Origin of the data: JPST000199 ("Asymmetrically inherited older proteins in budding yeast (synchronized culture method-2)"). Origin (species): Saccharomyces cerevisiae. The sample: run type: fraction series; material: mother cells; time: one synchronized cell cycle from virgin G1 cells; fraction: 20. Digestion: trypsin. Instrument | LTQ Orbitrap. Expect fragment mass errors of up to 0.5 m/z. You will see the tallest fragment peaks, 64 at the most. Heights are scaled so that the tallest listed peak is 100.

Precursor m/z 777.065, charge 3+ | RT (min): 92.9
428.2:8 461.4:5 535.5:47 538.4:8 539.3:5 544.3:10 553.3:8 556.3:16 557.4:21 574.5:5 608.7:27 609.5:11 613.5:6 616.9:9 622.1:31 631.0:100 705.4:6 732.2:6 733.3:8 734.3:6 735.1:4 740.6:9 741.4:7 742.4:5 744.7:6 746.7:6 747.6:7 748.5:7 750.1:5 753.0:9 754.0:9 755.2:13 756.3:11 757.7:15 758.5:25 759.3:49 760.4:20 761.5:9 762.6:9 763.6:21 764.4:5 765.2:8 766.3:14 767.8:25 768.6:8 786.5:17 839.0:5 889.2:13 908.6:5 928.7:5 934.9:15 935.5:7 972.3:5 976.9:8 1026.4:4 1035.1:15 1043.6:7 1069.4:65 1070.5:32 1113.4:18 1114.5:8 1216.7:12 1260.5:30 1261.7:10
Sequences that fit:
  SRPVITC[Carbamidomethyl]NGQFPWPDITVNK | 99%
Chemical formula: C104H161N29O30S
Calculated monoisotopic mass: 2328.1685 Da
Share of listed intensity explained: 55%
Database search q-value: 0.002
From protein: Iron transport multicopper oxidase FET3 (FET3, P38993)
Species: Saccharomyces cerevisiae
Order taken from the database: S1-R2, P3-I5, T6-C7, N8-Q10, P14-I16, T17-K20
Fragment ions:
428.2 8 ?
461.4 5 y4
535.5 47 y9²⁺
538.4 8 ?
539.3 5 ?
544.3 10 ?
553.3 8 b5
556.3 16 y5-H2O
557.4 21 b10²⁺
574.5 5 ?
608.7 27 y10²⁺
609.5 11 ?
613.5 6 ?
616.9 9 ?
622.1 31 b11-H2O²⁺ or b11-NH3²⁺
631.0 100 b11²⁺
705.4 6 ?
732.2 6 ?
733.3 8 ?
734.3 6 ?
735.1 4 ?
740.6 9 ?
741.4 7 ?
742.4 5 ?
744.7 6 ?
746.7 6 ?
747.6 7 ?
748.5 7 ?
750.1 5 ?
753.0 9 ?
754.0 9 ?
755.2 13 ?
756.3 11 ?
757.7 15 ?
758.5 25 y13²⁺
759.3 49 ?
760.4 20 ?
761.5 9 ?
762.6 9 ?
763.6 21 ?
764.4 5 ?
765.2 8 ?
766.3 14 ?
767.8 25 ?
768.6 8 ?
786.5 17 y7
839.0 5 ?
889.2 13 y15²⁺
908.6 5 ?
928.7 5 ?
934.9 15 b16²⁺
935.5 7 ?
972.3 5 y8
976.9 8 ?
1026.4 4 ?
1035.1 15 ?
1043.6 7 y18²⁺
1069.4 65 y9
1070.5 32 y9 13C
1113.4 18 b10
1114.5 8 b10 13C
1216.7 12 y10
1260.5 30 b11
1261.7 10 b11 13C